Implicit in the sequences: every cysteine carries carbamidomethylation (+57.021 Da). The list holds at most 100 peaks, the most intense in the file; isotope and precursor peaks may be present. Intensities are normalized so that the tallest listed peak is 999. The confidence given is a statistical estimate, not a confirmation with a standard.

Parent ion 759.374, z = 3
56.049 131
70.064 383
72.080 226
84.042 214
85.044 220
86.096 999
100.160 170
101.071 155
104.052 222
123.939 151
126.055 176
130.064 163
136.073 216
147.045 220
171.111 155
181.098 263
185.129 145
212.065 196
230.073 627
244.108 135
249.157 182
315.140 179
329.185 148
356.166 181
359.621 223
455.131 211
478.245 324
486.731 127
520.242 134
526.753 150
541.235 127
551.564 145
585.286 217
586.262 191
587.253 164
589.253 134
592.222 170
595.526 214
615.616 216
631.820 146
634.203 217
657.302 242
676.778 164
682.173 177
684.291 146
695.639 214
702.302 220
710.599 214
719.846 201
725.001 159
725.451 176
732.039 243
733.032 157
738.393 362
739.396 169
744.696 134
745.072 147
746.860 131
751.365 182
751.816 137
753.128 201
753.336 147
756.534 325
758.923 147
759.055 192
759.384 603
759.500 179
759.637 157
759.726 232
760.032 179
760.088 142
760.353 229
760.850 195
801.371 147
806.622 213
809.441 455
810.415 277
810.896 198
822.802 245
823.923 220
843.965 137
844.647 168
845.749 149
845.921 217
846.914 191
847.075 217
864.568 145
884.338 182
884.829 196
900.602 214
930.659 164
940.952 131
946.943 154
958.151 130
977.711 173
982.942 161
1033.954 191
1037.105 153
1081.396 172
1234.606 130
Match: DNIGWAPTYSSFQAFITAMR (0.90)
Mods: none
Chemical formula: C104H150N26O30S
Monoisotopic mass: 2275.0732 Da
Share of listed intensity explained: 24%
Backbone bonds with an ion: 6 of 19
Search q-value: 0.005
Taxon: Haloferax mediterranei
Observed mass: 2275.100 Da
Residues whose order the peaks leave open: D1-N2, I3-W5, P7-Q13, F15-I16, T17-R20
Annotation: 478.245 y4, 738.393 y6 +FI, 809.441 y7 +A, 810.415 y14²⁺, 845.921 y15²⁺ +A, 230.073 b2 +DN, 586.262 b5 +IGW, 657.302 b6 +A, 212.065 b2-H2O, 70.064 imm P, 86.096 imm L/I, 101.071 imm Q, 104.052 imm M, 136.073 imm Y, 739.396 y6 isotope

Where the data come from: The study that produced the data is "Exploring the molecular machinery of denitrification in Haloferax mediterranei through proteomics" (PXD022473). The sample analysed here came from Haloferax mediterranei ATCC 33500. Conditions of this sample: strain: R-4 (ATCC 33500); material: membrane fraction (detergent micelles); genotype: wild type; treatment: anaerobic with 50 mM nitrate (denitrifying); time: 6 days anaerobic incubation; medium: 20% salt water with 0.5% yeast extract; extract: Triton X-100 solubilised membrane proteins; method: reversed-phase peptide LC, positive ESI QTOF, Auto MS/MS. The digestion used trypsin. Peptides were fragmented with CID.